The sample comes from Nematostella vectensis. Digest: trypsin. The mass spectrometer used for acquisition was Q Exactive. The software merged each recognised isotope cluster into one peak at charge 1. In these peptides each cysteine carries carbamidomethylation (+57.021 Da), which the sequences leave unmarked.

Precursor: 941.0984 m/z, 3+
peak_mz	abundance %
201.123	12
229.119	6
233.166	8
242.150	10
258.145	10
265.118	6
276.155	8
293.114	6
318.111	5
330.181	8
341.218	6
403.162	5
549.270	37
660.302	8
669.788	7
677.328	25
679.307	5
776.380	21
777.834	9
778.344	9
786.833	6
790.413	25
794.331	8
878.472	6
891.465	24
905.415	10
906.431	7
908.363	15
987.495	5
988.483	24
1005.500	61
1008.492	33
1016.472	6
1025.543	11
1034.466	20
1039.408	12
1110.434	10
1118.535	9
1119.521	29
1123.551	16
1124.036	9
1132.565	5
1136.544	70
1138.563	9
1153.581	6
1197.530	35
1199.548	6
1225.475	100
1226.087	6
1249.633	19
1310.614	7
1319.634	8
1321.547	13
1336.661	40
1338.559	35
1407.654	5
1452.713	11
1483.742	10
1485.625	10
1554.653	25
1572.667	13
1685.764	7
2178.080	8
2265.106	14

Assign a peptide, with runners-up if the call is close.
{"ERETYDNMADLFSIMNTLQCLEK": "99%"}

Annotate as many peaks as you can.
y(2) (276.155), y(4) (549.270), y(5) (677.328), y(6) (790.413), y(7) (891.465), y(8) (1005.500), y(9) (1136.544), y(10) (1249.633), y(11) (1336.661), y(12) (1483.742), b(5) (679.307), b(6) (794.331), b(7) (908.363), b(8) (1039.408), b(9) (1110.434), b(10) (1225.475), b(11) (1338.559), b(11)^2 (669.788), b(12) (1485.625), b(13) (1572.667), b(13)^2 (786.833), b(14) (1685.764), y(2)-H2O (258.145), y(5)-NH3 (660.302), y(8)-H2O (987.495), y(8)-NH3 (988.483), y(9)-H2O (1118.535), y(9)-NH3 (1119.521), y(11)-NH3 (1319.634), b(11)-NH3 (1321.547), b(13)-H2O (1554.653), b(13)-H2O^2 (777.834), internal SI (201.123), internal DL (229.119), internal LQ (242.150), internal TY (265.118), internal MAD (318.111), internal CLE (403.162)